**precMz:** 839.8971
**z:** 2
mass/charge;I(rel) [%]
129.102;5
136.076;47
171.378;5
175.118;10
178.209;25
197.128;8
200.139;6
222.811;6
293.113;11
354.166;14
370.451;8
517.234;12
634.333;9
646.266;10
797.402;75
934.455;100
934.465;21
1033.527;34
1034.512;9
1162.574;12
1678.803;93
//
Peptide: (pyro)-ELEYEVHYTNMIR
How sure: 70%
Alternative assignments: another sequence or form (prob. 30%)
Measured neutral mass: 1677.780 Da
Peak labels:
934.455: y7
797.402: y6
136.076: imm Y
1033.527: y8
354.166: b3
1162.574: y9
517.234: b4
293.113: int EY
175.118: y1
646.266: b5
634.333: y5
197.128: a2

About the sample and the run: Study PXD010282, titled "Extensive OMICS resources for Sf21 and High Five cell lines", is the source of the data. Species in the dataset: Spodoptera frugiperda and Trichoplusia ni. Experimental condition: strain: High Five; material: cells; extract: tryptic peptides, high pH reversed-phase prefractionated; method: MaxQuant Andromeda peak list, HCD FTMS. Proteolytic enzyme: trypsin. Fragment m/z values are singly charged equivalents where a charge could be assigned, and as recorded otherwise.